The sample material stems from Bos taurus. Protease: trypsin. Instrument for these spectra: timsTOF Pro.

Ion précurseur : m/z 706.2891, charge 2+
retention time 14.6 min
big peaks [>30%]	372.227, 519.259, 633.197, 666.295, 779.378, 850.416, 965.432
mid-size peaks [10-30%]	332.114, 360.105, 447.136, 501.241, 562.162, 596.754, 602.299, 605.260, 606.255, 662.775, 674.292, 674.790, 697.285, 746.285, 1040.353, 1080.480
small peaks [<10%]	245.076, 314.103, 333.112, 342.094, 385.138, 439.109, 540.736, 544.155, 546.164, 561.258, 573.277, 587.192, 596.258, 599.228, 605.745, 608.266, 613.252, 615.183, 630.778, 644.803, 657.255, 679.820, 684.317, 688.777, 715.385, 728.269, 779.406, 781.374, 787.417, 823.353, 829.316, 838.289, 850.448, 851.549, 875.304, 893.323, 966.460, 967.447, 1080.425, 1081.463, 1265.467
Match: SDEDDALM[+15.9949]M[+15.9949]PQK [99%]
PTMs: oxidation on M8 and oxidation on M9; Elemental formula: C55H90N14O25S2; Theoretical neutral mass: 1410.5643 Da; Error: -0.5 ppm; Explained intensity: 73%; Bonds covered: 10 of 11; Protein: CD82 antigen (CD82, A0AAA9RU66); Residues: 295-306; Taxon: Bos taurus; Observed mass: 1410.564 Da; Order not fixed by the main ion series: P10-Q11
Marked peaks: 245.076 -> int. DE, 342.094 -> int. DED-H2O, 360.105 -> int. DED, 372.227 -> y3+, 447.136 -> b4+, 519.259 -> y4+, 540.736 -> y9++, 544.155 -> b5-H2O+, 562.162 -> b5+, 596.258 -> y10-H2O++, 596.754 -> y10-NH3++, 602.299 -> y5-CH4SO+, 605.260 -> y10++, 615.183 -> b6-H2O+, 630.778 -> y11-CH4SO++, 633.197 -> b6+, 662.775 -> y11++, 666.295 -> y5+, 674.292 -> p-CH4SO++, 674.790 -> p-CH4SO++ M+1, 697.285 -> p-H2O++, 715.385 -> y6-CH4SO+, 728.269 -> b7-H2O+, 746.285 -> b7+, 779.378 -> y6+, 829.316 -> b8-CH4SO+, 850.416 -> y7+, 875.304 -> b8-H2O+, 893.323 -> b8+, 1040.353 -> b9+, 1080.480 -> y9+, 1265.467 -> b11+